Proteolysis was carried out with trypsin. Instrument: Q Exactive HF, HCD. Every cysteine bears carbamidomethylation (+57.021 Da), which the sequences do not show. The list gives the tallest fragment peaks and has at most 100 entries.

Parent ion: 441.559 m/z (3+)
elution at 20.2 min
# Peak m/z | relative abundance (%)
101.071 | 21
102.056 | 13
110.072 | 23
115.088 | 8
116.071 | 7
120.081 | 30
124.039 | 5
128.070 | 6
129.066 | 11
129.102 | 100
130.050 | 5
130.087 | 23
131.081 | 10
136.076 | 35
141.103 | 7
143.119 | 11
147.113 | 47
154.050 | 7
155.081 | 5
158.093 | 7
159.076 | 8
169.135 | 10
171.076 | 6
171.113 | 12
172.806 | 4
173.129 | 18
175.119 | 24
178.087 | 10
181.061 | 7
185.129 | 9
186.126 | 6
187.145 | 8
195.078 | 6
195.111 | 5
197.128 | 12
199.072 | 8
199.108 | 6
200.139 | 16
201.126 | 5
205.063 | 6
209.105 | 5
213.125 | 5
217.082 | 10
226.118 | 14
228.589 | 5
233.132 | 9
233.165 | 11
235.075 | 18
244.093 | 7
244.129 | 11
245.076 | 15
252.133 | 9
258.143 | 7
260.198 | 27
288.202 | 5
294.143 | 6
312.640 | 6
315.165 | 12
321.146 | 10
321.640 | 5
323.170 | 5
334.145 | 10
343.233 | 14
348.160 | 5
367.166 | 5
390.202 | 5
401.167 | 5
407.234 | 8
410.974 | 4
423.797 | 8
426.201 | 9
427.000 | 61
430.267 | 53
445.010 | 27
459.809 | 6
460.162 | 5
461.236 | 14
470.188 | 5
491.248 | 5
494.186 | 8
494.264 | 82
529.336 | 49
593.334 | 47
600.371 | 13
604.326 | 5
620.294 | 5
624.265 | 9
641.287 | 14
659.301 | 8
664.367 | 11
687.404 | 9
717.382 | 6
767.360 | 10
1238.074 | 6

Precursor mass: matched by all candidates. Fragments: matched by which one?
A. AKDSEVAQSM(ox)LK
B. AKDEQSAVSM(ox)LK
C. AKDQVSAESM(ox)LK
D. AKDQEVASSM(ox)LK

AKDEQSAVSM(ox)LK, choice B.

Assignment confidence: 0.99
Labelled peaks: y1-H2O+ = 129.102; y4+ = 494.264; y4-CH4SO+ = 430.267; y5-CH4SO+ = 529.336; y5+ = 593.334; y1+ = 147.113; y2+ = 260.198; y1-NH3+ = 130.087; immonium Q = 101.071; b2+ = 200.139; b6-H2O+ = 641.287; y3-CH4SO+ = 343.233; immonium E = 102.056; y6-CH4SO+ = 600.371; b3+ = 315.165; y6+ = 664.367; b6-H2O++ = 321.146; VSM(ox) internal = 334.145; b4-H2O+ = 426.201; y7-CH4SO+ = 687.404; b6+ = 659.301; y3+ = 407.234; SAV internal = 258.143; y3-NH3+ = 390.202; b6-NH3++ = 321.640; SM(ox)L internal = 348.160